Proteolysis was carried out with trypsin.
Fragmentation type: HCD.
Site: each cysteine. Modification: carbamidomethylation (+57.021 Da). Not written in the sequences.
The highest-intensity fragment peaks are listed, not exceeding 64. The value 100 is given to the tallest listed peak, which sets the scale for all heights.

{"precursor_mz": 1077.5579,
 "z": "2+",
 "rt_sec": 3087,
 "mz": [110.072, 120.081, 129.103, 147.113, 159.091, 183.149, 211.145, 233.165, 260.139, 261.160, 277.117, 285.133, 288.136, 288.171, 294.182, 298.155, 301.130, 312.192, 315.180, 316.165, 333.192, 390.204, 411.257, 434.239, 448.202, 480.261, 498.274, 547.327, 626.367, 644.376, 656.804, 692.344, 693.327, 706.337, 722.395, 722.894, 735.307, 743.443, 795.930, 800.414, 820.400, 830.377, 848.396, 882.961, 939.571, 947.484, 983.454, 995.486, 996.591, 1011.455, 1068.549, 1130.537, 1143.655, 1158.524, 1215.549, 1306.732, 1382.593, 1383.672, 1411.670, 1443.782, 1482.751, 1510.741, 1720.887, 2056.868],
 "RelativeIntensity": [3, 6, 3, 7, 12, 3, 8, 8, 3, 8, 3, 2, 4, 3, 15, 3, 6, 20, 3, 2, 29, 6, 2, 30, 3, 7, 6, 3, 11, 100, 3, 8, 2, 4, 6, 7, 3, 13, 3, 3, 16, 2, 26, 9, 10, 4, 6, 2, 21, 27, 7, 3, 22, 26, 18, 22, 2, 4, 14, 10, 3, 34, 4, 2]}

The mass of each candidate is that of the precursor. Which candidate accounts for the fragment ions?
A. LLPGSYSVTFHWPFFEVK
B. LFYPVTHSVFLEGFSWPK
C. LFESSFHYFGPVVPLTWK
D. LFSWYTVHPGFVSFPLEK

Option C.

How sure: 0.99
Fragment matches:
- 147.113: y_1
- 333.192: y_2
- 434.239: y_3
- 547.327: y_4
- 644.376: y_5
- 743.443: y_6
- 939.571: y_8
- 996.591: y_9
- 1143.655: y_10
- 1306.732: y_11
- 1443.782: y_12
- 722.395: y_12 2+
- 795.930: y_13 2+
- 882.961: y_15 2+
- 947.484: y_16 2+
- 261.160: b_2
- 390.204: b_3
- 848.396: b_7
- 1011.455: b_8
- 1158.524: b_9
- 1215.549: b_10
- 656.804: b_11 2+
- 1411.670: b_12
- 706.337: b_12 2+
- 1510.741: b_13
- 1720.887: b_15
- 129.103: y_1-H2O
- 315.180: y_2-H2O
- 316.165: y_2-NH3
- 626.367: y_5-H2O
- 693.327: b_6-H2O
- 830.377: b_7-H2O
- 233.165: a_2
- 820.400: a_7
- 1130.537: a_9
- 1383.672: a_12
- 1482.751: a_13
- 1068.549: precursor-H2O 2+
- 183.149: internal PL-CO
- 211.145: internal PL
- 260.139: internal TW-CO
- 277.117: internal FE
- 285.133: internal FH
- 288.136: internal TW
- 294.182: internal PLT-H2O
- 301.130: internal HY
- 312.192: internal PLT
- 448.202: internal FHY
- 498.274: internal PLTW
- 110.072: imm(H)
- 120.081: imm(F)
- 159.091: imm(W)
- 722.894: y_12 2+ 13C